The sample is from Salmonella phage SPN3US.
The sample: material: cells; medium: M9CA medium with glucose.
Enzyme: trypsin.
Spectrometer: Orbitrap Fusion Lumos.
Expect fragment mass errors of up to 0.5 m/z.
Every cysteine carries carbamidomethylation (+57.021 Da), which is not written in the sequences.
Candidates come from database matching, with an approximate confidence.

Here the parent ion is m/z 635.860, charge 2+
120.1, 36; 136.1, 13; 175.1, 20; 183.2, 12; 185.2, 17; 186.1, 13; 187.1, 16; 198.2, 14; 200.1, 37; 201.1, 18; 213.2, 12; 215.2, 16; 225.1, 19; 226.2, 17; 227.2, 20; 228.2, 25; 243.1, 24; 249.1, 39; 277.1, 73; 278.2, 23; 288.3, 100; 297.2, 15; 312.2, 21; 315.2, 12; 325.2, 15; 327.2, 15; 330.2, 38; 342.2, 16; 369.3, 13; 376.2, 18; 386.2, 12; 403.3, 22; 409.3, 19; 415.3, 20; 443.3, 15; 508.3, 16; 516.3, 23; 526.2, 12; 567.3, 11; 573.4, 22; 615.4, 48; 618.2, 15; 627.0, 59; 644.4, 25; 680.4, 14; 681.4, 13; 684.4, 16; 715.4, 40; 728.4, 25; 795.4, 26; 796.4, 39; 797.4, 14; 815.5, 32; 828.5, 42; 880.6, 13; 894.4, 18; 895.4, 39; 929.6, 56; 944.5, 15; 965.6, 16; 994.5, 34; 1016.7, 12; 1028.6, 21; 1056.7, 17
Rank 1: QNVNSIVIDLR - confident
PTMs: none; Formula: C54H95N17O18; Theoretical neutral mass: 1269.7041 Da; Matched intensity: 35%; Bonds covered: 9 of 10; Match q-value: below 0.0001; Measured neutral mass: 1269.705 Da; Residues whose order the peaks leave open: Q1-N2
Matched peaks: 175.1 [y1], 215.2 [a2], 225.1 [b2-H2O], 243.1 [b2], 288.3 [y2], 325.2 [b3-NH3], 342.2 [b3], 386.2 [y3-NH3], 403.3 [y3], 516.3 [y4], 526.2 [b5-NH3], 615.4 [y5], 627.0 [precursor-H2O²⁺], 728.4 [y6], 815.5 [y7], 929.6 [y8], 965.6 [b9-H2O], 1028.6 [y9]